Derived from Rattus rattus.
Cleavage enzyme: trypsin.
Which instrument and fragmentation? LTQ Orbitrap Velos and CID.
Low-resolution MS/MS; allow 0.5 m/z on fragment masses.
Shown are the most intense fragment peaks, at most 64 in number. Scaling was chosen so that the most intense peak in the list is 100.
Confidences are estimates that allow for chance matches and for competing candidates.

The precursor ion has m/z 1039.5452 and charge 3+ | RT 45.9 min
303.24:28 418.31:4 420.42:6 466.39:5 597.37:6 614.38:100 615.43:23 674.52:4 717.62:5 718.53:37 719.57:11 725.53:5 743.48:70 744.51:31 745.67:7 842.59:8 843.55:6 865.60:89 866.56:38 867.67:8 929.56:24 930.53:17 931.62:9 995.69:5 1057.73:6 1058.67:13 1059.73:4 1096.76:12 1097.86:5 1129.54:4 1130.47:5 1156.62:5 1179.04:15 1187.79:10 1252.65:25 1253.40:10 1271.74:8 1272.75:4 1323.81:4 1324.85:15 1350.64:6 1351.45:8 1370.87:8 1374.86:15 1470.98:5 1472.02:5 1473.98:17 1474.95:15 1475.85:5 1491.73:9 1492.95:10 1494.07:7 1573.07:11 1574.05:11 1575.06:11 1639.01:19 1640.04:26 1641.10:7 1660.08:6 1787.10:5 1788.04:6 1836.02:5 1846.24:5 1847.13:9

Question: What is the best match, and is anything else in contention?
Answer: (itraq8)-DQAVFPQNGLVVSSVDVQSVEPVDQR
Probability: 99%
Also possible: none in contention

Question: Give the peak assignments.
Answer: 303.24 y2 +QR, 418.31 y3 +D, 614.38 y5 +PV, 743.48 y6 +E, 842.59 y7 +V, 929.56 y8 +S, 1057.73 y9 +Q, 1156.62 y10 +V, 1271.74 y11 +D, 1370.87 y12 +V, 420.42 b1 +(itraq8)-D, 718.53 b4 +QAV, 865.60 b5 +F, 1374.86 b10, 1473.98 b11 +V, 1573.07 b12 +V, 1660.08 b13 +S, 1846.24 b15 +SV, 1252.65 b21^2, 597.37 y5-NH3, 725.53 y6-H2O, 1179.04 b20-H2O^2, 1187.79 b20^2 or b8-NH3, 615.43 y5+i, 719.57 b4+i, 744.51 y6+i, 843.55 y7+i, 866.56 b5+i, 930.53 y8+i, 1272.75 y11+i, 1474.95 b11+i, 1574.05 b12+i

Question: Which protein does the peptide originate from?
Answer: Major vault protein (Mvp, Q62667, Rattus norvegicus), residues 624 to 649.

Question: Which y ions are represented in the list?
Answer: y2, y3, y5, y6, y7, y8, y9, y10, y11 and y12.